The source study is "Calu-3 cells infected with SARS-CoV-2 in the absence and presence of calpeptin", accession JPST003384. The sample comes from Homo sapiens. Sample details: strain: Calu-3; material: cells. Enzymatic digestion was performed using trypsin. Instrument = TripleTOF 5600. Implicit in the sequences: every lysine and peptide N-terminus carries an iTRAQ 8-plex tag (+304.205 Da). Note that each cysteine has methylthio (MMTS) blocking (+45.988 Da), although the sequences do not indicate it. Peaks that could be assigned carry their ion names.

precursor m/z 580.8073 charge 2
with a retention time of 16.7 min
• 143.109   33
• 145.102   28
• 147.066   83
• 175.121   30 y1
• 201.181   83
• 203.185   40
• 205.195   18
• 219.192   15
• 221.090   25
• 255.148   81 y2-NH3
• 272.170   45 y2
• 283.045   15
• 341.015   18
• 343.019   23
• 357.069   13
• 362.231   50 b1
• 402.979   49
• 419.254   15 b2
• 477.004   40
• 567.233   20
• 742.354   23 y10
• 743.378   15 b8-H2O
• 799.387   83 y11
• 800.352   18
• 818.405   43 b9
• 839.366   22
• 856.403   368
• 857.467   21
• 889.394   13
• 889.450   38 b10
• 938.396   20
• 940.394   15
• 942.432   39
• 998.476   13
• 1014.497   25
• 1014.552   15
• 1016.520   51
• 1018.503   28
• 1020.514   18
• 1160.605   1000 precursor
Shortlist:
1. GGGGGGGGGAPR (90%)
PTMs: only the fixed ones
Elemental formula: C39[13C]7H77N18[15N]O16
Theoretical neutral mass: 1159.6001 Da
Mass error: -0.0 ppm
Share of listed intensity explained: 55%
Backbone bonds with an ion: 5 of 11
From protein: Serine/arginine-rich splicing factor 1 (SRSF1, Q07955)
Protein positions: 98-109
Stretches of unproven order: none